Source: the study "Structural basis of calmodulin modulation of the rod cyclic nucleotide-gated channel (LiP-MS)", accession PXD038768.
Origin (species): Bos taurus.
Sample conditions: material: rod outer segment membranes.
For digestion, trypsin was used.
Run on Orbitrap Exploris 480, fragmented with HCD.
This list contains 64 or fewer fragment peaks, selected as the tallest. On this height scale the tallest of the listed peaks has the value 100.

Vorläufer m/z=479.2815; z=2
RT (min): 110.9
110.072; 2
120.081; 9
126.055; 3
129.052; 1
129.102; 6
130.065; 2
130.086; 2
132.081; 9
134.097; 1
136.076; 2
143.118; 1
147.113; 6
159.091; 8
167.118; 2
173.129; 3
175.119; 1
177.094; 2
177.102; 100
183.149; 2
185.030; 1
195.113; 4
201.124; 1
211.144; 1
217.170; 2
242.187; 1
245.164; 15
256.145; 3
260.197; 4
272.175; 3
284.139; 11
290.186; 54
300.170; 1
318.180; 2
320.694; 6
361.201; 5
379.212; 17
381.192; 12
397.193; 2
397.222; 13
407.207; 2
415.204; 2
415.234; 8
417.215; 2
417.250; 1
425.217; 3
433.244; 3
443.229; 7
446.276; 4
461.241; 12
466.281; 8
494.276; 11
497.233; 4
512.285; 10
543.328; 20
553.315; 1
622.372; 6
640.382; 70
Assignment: (cam)-FIPPWLK
Reliability: uncertain
Neutral mass: 956.548 Da
Peak identities: y1 = 147.113 | y2 = 260.197 | y3 = 446.276 | y4 = 543.328 | y5 = 640.382 | y5^2 = 320.694 | b2 = 318.180 | b3 = 415.234 | b4 = 512.285 | y1-H2O = 129.102 | y1-NH3 = 130.086 | y2-H2O = 242.187 | b2-H2O = 300.170 | b3-H2O = 397.222 | b4-H2O = 494.276 | a1 = 177.102 | a2 = 290.186 | int. PP-CO = 167.118 | int. IP-CO = 183.149 | int. PP = 195.113 | int. IP = 211.144 | int. PW-CO = 256.145 | int. PW = 284.139 | int. PPW = 381.192 | Imm-F = 120.081 | Imm-W = 159.091